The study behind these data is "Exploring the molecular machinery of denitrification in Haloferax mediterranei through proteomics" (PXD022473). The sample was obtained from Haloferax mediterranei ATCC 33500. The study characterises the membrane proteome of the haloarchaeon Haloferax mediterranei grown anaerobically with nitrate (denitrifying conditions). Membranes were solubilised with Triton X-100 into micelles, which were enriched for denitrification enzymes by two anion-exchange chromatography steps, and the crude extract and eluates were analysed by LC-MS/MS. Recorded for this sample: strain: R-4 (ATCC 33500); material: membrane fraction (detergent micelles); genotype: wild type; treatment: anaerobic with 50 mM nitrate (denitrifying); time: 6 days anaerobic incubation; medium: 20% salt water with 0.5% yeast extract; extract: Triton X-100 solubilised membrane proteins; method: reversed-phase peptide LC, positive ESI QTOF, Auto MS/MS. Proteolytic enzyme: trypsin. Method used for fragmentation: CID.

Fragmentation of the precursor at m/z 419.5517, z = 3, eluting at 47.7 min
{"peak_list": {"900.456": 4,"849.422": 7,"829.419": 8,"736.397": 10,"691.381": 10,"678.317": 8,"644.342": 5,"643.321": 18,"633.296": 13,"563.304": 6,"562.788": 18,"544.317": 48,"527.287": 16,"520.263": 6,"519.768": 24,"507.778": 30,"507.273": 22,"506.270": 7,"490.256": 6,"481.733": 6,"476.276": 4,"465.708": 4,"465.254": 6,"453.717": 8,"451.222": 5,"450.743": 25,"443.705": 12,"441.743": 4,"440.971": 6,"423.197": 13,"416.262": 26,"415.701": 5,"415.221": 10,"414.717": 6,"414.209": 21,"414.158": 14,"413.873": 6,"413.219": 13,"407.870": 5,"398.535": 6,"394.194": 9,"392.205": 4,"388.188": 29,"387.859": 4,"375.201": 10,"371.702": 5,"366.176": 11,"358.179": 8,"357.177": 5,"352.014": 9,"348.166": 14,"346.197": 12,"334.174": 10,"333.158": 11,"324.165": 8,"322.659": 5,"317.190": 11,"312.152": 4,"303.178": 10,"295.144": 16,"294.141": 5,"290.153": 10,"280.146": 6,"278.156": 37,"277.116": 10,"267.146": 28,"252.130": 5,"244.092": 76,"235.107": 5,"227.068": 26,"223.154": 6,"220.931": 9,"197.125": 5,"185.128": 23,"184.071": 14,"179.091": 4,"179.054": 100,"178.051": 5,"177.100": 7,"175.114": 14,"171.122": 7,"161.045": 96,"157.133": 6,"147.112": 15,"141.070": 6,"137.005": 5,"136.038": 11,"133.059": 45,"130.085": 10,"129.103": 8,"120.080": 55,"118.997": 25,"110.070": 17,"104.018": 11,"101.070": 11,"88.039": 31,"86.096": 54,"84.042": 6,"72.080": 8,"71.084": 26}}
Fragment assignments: 147.112 y1; 278.156 y2; 506.270 y4; 643.321 y5; 371.702 y6++; 829.419 y7; 415.221 y7++; 900.456 y8; 450.743 y8++; 507.273 y9++; 244.092 b2; 357.177 b3; 129.103 y1-H2O; 130.085 y1-NH3; 562.788 y10-NH3++; 227.068 b2-NH3; 481.733 b9-NH3++; 88.039 a1; 413.873 p-NH3+++; 324.165 internal SVH; 366.176 internal HIN(+0.98); 72.080 Imm-V; 86.096 Imm-L/I; 101.070 Imm-Q; 110.070 Imm-H
ID: DQLASVHIN(+0.98)MK - 90%
PTMs: deamidation on N9
Monoisotopic mass: 1255.6231 Da
Intensity explained: 30%
Bonds covered: 8 of 10
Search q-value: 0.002
Protein: ABC transporter substrate-binding protein (dppA, I3R0P6)
Protein positions: 458-468
Protein's organism: Haloferax mediterranei
Observed mass: 1255.633 Da
Order taken from the database: D1-Q2, I8-N9